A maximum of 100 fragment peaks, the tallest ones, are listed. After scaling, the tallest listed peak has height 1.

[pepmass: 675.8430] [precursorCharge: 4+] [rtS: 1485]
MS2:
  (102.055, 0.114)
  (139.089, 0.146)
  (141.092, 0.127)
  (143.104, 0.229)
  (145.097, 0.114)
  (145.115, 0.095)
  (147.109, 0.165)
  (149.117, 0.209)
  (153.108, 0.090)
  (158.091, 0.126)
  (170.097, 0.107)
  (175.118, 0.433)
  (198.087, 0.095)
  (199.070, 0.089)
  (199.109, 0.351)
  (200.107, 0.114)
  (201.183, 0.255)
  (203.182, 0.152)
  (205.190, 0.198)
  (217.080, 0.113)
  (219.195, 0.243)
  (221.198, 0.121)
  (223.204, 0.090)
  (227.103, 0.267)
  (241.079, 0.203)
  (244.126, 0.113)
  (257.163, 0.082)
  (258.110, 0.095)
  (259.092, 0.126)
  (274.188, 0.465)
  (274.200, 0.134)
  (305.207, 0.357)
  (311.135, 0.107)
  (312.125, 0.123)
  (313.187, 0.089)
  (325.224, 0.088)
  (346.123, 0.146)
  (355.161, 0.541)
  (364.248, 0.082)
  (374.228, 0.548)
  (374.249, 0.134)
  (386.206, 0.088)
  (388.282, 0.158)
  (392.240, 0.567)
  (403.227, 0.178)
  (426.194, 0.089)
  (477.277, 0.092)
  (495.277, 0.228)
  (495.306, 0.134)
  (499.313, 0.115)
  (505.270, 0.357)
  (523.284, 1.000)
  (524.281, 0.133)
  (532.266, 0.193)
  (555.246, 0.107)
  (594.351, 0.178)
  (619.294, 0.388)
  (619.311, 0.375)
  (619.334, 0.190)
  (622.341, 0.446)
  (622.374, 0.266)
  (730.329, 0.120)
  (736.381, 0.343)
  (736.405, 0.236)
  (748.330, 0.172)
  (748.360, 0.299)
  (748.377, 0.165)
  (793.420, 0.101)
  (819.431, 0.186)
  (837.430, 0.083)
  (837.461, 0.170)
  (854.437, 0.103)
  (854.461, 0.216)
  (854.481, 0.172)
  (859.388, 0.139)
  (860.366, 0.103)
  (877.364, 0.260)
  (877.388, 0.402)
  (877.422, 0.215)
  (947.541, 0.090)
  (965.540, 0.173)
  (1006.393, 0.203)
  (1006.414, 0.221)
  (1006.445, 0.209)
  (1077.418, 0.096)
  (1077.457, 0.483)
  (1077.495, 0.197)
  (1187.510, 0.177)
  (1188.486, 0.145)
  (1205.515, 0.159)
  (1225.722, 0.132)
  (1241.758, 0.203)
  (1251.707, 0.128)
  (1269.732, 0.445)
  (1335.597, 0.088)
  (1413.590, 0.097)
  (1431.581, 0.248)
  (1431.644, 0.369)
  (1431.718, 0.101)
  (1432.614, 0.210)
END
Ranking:
#1 [+304.2054]-SMVNTK[+304.2054]PEQAEEESEEVR: almost certain, 99%
Modifications: an iTRAQ 8-plex tag on the N-terminus and an iTRAQ 8-plex tag on K6; Elemental formula: C98[13C]14H186N30[15N]2O42S; Calculated mass: 2699.3533 Da; Error: -3.9 ppm; Share of listed intensity explained: 51%; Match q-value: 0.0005; Protein: Hsp90 co-chaperone Cdc37 (CDC37, A0ABI8AJE7); Location: 187-204
Matched peaks: b2+ at 523.284; b1+ at 392.240; int PEQ at 355.161; y9+ at 1077.457; y2+ at 274.188; b3+ at 622.341; b6+ at 1269.732; y1+ at 175.118; y7+ at 877.388; y5+ at 619.311; y12+ at 1431.644; b2-H2O+ at 505.270; int PE-CO at 199.109; y6+ at 748.360; int PE at 227.103; b4+ at 736.405; y8+ at 1006.445; int EE-H2O at 241.079; y4+ at 532.266; b5-H2O+ at 819.431; y3+ at 403.227; a3+ at 594.351; y10-H2O+ at 1187.510; y10+ at 1205.515; int EES at 346.123; y10-NH3+ at 1188.486; y7-H2O+ at 859.388; y1-NH3+ at 158.091; int EE at 259.092; y6-H2O+ at 730.329; E immonium at 102.055; int ES at 217.080; y7-NH3+ at 860.366; y12-H2O+ at 1413.590; int EQ at 258.110; int ES-H2O at 199.070; int PEQA at 426.194; y3-NH3+ at 386.206; b5+ at 837.430; y2-NH3+ at 257.163; a1+ at 364.248

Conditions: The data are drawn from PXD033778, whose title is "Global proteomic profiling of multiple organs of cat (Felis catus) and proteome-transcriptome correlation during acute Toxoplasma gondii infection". The sample analysed here came from Felis catus. Experimental condition: time: 7 days post-infection. The protease here was trypsin. Acquired on TripleTOF 5600.